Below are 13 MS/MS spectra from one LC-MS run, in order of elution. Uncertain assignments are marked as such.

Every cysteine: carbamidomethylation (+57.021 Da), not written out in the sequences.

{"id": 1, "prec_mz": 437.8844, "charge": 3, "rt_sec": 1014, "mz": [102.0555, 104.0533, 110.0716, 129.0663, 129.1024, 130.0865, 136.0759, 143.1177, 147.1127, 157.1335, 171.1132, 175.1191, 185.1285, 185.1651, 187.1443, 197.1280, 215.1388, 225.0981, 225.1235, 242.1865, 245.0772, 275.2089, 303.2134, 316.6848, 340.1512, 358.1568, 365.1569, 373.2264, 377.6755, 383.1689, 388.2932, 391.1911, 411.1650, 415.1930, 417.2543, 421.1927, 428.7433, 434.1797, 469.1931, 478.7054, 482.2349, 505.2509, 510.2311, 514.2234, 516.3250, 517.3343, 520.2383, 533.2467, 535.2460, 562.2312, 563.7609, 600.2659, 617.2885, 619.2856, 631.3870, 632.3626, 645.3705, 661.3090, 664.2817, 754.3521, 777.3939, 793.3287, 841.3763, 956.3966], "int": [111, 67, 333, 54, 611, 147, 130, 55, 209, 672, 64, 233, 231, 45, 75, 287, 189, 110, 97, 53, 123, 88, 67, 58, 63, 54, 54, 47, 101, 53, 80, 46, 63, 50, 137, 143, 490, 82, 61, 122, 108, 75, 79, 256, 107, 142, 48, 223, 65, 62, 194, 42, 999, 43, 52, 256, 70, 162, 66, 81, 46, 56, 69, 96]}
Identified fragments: no assignments
Leading candidate: none found

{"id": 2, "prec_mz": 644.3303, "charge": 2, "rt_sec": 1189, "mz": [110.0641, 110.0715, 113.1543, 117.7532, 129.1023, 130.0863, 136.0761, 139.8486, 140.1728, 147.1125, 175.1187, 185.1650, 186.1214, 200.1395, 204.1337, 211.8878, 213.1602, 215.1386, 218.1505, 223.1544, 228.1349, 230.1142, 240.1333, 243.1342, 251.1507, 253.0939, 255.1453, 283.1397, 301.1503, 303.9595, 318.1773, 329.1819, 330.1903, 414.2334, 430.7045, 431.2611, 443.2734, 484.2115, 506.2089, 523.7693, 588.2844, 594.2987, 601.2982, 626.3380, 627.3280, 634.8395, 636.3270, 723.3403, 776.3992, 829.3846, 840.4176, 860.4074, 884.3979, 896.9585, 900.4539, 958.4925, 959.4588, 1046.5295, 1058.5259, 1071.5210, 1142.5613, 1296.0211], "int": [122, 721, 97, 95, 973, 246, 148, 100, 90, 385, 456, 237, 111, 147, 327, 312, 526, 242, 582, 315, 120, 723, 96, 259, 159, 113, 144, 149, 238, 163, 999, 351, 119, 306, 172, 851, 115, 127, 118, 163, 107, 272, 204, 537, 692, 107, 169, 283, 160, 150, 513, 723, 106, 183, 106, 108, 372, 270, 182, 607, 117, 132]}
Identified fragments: y(1) 175.1187, y(5) 594.2987, y(6) 723.3403, y(7) 860.4074, y(7)^2 430.7045, y(8) 959.4588, y(9) 1058.5259, b(2) 230.1142, b(3) 329.1819, imm H 110.0715
Leading candidate: TQVVHESFQGR (fair)

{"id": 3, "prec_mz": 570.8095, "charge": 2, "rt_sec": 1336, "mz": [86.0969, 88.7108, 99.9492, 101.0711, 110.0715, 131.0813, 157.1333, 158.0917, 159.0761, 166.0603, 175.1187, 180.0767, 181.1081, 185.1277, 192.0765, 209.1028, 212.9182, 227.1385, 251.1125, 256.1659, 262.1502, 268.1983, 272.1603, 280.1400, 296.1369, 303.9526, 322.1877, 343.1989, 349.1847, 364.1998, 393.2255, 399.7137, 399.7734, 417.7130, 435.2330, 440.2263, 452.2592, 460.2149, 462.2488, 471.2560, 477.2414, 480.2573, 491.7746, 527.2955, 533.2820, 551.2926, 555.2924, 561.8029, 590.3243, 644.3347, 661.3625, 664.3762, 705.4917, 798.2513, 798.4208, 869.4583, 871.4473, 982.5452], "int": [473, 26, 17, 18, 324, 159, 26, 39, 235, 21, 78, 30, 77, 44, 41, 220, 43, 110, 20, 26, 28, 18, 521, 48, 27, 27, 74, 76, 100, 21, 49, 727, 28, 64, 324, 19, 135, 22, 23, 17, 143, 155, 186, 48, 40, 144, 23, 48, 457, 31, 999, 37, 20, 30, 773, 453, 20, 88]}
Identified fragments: y(1) 175.1187, y(2) 262.1502, y(3) 349.1847, y(4) 477.2414, y(5) 590.3243, y(6) 661.3625, y(7) 798.4208, y(7)^2 399.7137, y(8) 869.4583, y(8)^2 435.2330, y(9) 982.5452, y(9)^2 491.7746, y(10)^2 527.2955, b(2) 159.0761, b(3) 272.1603, b(4) 343.1989, b(5) 480.2573, b(6) 551.2926, b(7) 664.3762, y(1)-NH3 158.0917, y(4)-NH3 460.2149, y(6)-NH3 644.3347, b(5)-H2O 462.2488, b(6)-H2O 533.2820, a(2) 131.0813, a(5) 452.2592, parent-H2O^2 561.8029, internal AL-CO 157.1333, internal AH-CO 181.1081, internal AL 185.1277, internal AH 209.1028, internal ALA 256.1659, internal AHA 280.1400, internal LAH 322.1877, internal ALAH 393.2255, imm L/I 86.0969, imm Q 101.0711, imm H 110.0715
Leading candidate: SALAHALQSSR (firm)

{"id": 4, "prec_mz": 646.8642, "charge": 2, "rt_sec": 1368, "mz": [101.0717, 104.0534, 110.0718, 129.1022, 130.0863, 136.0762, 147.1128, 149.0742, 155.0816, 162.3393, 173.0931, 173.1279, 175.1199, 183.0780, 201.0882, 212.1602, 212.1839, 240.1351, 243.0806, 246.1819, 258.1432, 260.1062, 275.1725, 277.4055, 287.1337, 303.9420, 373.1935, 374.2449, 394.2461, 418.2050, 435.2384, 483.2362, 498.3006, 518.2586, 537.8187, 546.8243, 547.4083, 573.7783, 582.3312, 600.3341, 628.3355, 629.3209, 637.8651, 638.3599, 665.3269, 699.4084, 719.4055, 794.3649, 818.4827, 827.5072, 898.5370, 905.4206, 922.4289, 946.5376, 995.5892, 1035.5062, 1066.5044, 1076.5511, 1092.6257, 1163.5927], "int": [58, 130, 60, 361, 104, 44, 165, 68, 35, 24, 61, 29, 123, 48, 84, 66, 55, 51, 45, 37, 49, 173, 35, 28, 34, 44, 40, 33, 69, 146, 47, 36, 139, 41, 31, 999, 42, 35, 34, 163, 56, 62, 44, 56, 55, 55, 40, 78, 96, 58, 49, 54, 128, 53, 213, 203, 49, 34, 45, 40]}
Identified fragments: y(1) 147.1128, y(2) 275.1725, y(3) 374.2449, y(5) 600.3341, y(6) 699.4084, y(7) 827.5072, y(8) 898.5370, y(9) 995.5892, y(9)^2 498.3006, y(10) 1092.6257, y(10)^2 546.8243, y(11)^2 582.3312, b(2) 201.0882, y(1)-H2O 129.1022, y(1)-NH3 130.0863, y(2)-NH3 258.1432, y(10)-H2O^2 537.8187, b(2)-H2O 183.0780, a(2) 173.0931, parent-H2O^2 637.8651, parent-NH3^2 638.3599, internal PPAK 394.2461, imm Q 101.0717
Leading candidate: EAPPAKVPEVQK (firm)
Looks chimeric with: MQLQEACMRK (2+, m/z 647.81): b(2) 260.1062, b(3) 373.1935, y(5) 665.3269, y(6) 794.3649, y(7) 922.4289, y(8) 1035.5062

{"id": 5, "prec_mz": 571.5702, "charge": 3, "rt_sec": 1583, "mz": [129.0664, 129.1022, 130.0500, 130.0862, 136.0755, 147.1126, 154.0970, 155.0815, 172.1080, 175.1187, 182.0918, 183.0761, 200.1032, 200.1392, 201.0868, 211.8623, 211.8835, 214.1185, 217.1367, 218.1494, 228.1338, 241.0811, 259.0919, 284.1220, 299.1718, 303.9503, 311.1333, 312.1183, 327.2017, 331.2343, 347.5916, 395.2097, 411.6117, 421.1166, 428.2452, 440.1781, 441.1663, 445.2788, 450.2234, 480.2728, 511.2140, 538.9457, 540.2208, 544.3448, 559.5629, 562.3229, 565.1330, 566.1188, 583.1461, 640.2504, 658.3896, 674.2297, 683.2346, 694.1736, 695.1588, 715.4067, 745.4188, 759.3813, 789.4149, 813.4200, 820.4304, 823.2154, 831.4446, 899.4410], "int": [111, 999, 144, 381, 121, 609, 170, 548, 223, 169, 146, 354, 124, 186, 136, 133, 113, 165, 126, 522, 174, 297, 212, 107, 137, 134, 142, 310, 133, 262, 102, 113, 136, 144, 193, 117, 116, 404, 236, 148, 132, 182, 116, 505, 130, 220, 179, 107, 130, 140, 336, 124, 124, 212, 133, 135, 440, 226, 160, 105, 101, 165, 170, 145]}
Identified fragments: no assignments
Leading candidate: none found

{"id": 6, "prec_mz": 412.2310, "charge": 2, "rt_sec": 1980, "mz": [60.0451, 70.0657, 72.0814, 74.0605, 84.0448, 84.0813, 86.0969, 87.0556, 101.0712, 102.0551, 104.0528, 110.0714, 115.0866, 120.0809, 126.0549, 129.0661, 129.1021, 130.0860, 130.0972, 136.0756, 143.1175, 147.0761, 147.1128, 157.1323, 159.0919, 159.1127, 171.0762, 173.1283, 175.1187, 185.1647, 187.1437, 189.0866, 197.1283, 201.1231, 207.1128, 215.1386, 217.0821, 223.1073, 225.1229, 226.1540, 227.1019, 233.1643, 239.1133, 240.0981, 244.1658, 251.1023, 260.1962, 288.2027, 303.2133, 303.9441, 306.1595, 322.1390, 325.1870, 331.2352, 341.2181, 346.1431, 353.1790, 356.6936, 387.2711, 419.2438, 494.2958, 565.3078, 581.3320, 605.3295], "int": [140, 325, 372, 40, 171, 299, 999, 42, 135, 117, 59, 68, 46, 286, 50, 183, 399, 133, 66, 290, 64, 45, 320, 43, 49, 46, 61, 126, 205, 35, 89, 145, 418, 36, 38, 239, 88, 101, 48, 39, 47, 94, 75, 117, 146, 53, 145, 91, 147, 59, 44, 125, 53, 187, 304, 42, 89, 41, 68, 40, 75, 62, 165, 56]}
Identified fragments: y(1) 147.1128, y(2) 260.1962, y(3) 331.2352, y(4) 494.2958, y(5) 581.3320, y(1)-H2O 129.1021, y(1)-NH3 130.0860, b(2)-H2O 225.1229, a(1) 102.0551, a(2) 215.1386, internal SYA 322.1390, imm S 60.0451, imm E-H2O 84.0448, imm K-NH3 84.0813, imm L/I 86.0969, imm Y 136.0756
Leading candidate: EISYAIK (good)

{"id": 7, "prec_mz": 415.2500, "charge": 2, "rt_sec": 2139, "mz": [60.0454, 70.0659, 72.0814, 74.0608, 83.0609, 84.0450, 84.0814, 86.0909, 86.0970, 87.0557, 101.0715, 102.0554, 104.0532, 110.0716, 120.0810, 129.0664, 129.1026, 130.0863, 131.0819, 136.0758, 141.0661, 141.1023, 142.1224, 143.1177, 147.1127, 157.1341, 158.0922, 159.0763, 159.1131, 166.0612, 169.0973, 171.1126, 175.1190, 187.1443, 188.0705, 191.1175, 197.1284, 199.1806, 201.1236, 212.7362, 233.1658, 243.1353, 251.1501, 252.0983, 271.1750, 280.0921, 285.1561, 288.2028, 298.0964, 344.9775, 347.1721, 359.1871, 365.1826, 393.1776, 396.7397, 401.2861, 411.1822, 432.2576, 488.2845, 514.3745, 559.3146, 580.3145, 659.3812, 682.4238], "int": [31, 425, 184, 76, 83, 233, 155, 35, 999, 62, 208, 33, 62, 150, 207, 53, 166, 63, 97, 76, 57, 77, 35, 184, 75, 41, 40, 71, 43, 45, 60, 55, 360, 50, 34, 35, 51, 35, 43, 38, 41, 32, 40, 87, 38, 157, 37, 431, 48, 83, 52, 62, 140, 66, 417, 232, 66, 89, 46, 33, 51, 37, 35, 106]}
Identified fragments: y(1) 175.1190, y(2) 288.2028, y(3) 401.2861, y(4) 514.3745, y(1)-NH3 158.0922, y(2)-NH3 271.1750, y(6)-H2O 682.4238, b(4)-NH3 411.1822, a(1) 101.0715, imm E-H2O 84.0450, imm L/I 86.0970, imm E 102.0554
Leading candidate: QEGLLIR selected as M+1 (speculative) / LGNVSALR (speculative)

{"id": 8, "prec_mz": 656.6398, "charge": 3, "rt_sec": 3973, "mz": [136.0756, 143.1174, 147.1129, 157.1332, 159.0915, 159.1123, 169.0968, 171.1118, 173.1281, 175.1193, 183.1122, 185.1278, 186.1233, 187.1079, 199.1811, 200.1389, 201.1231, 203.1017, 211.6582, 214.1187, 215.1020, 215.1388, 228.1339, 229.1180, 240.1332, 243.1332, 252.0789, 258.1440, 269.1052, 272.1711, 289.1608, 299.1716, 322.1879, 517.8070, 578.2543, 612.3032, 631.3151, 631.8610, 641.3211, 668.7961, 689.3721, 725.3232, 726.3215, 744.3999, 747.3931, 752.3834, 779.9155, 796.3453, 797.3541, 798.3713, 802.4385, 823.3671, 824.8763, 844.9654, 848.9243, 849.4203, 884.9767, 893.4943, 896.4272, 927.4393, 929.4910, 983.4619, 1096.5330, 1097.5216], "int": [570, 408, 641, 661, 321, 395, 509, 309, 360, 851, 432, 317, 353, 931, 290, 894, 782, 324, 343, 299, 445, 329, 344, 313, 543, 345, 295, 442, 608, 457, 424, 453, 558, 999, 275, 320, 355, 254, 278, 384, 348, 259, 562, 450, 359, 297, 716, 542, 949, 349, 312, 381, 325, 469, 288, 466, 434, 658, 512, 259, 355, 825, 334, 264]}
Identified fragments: no assignments
Leading candidate: no confident match

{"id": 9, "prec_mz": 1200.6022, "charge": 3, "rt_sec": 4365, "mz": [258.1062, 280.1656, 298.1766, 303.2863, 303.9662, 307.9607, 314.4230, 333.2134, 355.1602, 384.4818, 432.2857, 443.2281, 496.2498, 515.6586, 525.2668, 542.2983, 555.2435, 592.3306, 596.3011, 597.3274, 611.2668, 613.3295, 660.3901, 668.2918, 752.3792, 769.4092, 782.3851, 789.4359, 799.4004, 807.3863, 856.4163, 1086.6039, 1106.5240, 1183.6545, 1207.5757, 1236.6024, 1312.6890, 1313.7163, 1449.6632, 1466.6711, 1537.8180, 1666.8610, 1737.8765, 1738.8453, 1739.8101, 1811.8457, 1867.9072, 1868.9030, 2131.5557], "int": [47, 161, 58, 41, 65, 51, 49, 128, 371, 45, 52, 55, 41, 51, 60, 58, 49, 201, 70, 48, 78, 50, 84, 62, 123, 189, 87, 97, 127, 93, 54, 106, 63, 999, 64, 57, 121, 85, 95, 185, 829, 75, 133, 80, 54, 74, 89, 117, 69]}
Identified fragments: y(3) 333.2134, y(4) 432.2857, y(6) 660.3901, y(7) 789.4359, y(10) 1086.6039, y(11) 1183.6545, y(11)^2 592.3306, y(12) 1312.6890, y(14) 1537.8180, y(14)^2 769.4092, y(15) 1666.8610, y(16) 1737.8765, b(6) 542.2983, b(7) 613.3295, b(9) 799.4004, b(10) 856.4163, b(14) 1236.6024, b(16) 1466.6711, b(6)-NH3 525.2668, b(7)-NH3 596.3011, b(16)-NH3 1449.6632, internal QE 258.1062, internal PVT-H2O 280.1656, internal PVT 298.1766, internal EPQ 355.1602, internal PVTVAE 597.3274, internal PPGETE 611.2668
Leading candidate: VSAVNAAGEGPPGETEPVTVAEPQEPPTVELDVSVK (good)

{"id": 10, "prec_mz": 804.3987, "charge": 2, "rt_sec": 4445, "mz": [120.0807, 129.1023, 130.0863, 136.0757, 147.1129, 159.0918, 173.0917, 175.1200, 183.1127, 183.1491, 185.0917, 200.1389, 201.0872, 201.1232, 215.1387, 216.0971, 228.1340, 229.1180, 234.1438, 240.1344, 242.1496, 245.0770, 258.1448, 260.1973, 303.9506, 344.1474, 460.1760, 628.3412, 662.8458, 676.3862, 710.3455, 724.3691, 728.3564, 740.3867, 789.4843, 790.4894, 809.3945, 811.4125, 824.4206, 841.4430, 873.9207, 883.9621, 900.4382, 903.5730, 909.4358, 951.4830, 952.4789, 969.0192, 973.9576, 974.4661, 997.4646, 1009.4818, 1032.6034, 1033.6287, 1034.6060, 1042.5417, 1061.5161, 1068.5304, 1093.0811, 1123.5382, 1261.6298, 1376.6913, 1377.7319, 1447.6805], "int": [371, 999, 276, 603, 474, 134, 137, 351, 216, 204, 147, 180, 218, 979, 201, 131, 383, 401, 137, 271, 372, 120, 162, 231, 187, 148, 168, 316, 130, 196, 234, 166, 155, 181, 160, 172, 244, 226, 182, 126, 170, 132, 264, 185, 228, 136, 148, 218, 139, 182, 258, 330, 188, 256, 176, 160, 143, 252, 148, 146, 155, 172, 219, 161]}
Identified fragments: no assignments
Leading candidate: unknown

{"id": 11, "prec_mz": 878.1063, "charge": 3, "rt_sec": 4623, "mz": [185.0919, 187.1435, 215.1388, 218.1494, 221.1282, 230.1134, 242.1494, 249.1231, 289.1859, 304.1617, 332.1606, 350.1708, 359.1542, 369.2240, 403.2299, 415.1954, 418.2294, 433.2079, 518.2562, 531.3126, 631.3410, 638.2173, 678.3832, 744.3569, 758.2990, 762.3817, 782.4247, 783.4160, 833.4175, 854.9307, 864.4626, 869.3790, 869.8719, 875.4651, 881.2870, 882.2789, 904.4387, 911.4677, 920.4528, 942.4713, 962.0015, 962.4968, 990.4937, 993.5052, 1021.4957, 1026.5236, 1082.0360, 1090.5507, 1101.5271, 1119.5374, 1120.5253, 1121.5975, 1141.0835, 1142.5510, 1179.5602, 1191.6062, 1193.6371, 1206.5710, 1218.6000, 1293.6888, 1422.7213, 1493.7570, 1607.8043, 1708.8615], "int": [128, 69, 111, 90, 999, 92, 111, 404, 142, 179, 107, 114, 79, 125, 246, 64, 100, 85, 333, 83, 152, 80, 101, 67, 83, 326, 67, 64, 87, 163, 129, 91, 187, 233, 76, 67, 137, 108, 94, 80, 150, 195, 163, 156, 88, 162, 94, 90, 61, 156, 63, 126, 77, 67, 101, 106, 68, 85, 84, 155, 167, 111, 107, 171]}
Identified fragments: no assignments
Leading candidate: no reliable match
A peptide near this m/z would explain some peaks: TFTTQETITNAETAKEWFLEAAK (3+, m/z 877.44): y(2) 218.1494, b(2) 249.1231, y(3) 289.1859, b(3) 350.1708, y(4) 418.2294, y(5) 531.3126, y(6) 678.3832, y(7) 864.4626, y(8) 993.5052, y(9) 1121.5975, y(11) 1293.6888, y(12) 1422.7213, y(13) 1493.7570, y(14) 1607.8043, y(15) 1708.8615

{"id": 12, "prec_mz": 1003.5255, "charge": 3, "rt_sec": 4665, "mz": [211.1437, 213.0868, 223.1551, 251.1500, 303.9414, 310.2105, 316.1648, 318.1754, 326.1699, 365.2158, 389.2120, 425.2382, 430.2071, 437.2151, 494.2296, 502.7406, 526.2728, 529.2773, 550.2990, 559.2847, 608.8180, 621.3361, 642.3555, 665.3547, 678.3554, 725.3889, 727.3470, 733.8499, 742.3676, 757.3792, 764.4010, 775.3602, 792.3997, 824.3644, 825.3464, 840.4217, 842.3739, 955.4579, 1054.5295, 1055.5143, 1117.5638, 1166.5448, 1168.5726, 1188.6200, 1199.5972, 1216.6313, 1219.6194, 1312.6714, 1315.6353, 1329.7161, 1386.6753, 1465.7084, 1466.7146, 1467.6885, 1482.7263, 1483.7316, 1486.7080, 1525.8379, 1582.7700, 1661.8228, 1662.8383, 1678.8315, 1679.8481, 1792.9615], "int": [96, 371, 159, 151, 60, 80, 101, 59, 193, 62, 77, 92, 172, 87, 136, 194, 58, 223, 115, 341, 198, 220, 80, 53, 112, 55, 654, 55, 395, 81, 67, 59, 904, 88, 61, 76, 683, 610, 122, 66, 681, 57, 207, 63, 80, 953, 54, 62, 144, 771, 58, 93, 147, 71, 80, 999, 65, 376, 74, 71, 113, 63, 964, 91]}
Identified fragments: y(3) 318.1754, y(4) 389.2120, y(5) 526.2728, y(8) 727.3470, b(2) 251.1500, b(4) 437.2151, b(5) 550.2990, b(6) 621.3361, b(7) 678.3554, b(8) 792.3997, b(10)^2 502.7406, b(11) 1117.5638, b(11)^2 559.2847, b(12) 1216.6313, b(12)^2 608.8180, b(13) 1329.7161, b(13)^2 665.3547, b(15) 1525.8379, y(9)-NH3 824.3644, y(15)-NH3 1465.7084, y(17)-NH3 1661.8228, b(10)-NH3^2 494.2296, b(12)-NH3 1199.5972, a(2) 223.1551, a(8) 764.4010, internal LP 211.1437, internal PD 213.0868, internal VLP 310.2105, internal PAF 316.1648, internal PDL 326.1699, internal PVPA 365.2158, internal PDLV 425.2382, internal PAFN 430.2071, internal PAFNV 529.2773, internal PAFNVI 642.3555, y(15)-NH3 isotope 1466.7146, y(17)-NH3 isotope 1662.8383
Leading candidate: HIADLAGNPDLVLPVPAFNVINGGSHAGNK selected as M+1 (good)

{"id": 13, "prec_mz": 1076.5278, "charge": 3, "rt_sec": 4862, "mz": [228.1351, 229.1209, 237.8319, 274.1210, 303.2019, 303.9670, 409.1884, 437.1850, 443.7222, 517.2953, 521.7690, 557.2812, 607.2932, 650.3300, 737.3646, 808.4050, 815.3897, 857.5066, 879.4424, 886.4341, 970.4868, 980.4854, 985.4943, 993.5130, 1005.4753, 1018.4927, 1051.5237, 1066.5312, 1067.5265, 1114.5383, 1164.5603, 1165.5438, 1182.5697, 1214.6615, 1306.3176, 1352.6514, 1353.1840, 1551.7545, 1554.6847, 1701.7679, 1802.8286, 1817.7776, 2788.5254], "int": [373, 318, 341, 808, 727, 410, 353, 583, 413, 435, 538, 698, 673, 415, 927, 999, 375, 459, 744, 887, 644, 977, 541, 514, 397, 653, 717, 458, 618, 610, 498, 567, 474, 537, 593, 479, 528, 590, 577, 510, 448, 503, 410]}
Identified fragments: no assignments
Leading candidate: none found

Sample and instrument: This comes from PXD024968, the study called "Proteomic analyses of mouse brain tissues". Sample organism: Mus musculus. The digesting enzyme was trypsin. Precursors were fragmented using HCD; instrument: Q Exactive HF.